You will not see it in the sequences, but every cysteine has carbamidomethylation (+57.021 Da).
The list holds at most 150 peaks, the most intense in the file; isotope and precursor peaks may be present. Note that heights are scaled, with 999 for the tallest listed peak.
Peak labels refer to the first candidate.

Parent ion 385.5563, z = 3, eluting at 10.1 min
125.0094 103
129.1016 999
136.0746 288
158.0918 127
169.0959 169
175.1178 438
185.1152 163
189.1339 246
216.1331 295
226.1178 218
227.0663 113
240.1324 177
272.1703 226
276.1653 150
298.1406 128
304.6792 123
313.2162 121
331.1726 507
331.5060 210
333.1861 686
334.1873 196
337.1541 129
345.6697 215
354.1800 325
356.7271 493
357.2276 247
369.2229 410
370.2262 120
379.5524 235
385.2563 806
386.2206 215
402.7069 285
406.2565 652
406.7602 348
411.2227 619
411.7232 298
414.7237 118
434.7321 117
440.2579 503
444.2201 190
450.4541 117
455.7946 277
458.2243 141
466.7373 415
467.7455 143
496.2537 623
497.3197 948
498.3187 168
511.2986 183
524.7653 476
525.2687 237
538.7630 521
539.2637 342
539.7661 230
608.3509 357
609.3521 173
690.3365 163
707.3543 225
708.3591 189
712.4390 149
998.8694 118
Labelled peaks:
- 175.12: y1 +R
- 272.17: y2 +P
- 497.32: y4 +PK
- 313.22: y5^2 +K
- 712.44: y6 +S
- 356.73: y6^2
- 406.26: y7^2 +V
- 455.79: y8^2 +V
- 158.09: y1-17
- 227.07: b2-18
- 379.55: prec-18^3
- 357.23: y6^2 isotope
- 406.76: y7^2 isotope
- 498.32: y4 isotope
Peptide: EDVVSKPKPR (98%)
Precursor mass error: +1.3 ppm
Explained intensity: 25%
Bond coverage: 7 of 9
From protein: DNA topoisomerase 2 top-2 (top-2, Q23670)
Measured neutral mass: 1153.647 Da
Order taken from the database: E1-D2, P7-K8

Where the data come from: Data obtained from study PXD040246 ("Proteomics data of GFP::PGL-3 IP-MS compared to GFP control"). Taxon: Caenorhabditis elegans. Sample conditions: material: embryos; treatment: heat stress (26 °C); extract: GFP-Trap immunoprecipitation. Proteolytic enzyme: trypsin. Note that the data were acquired on Orbitrap Exploris 480 with HCD fragmentation.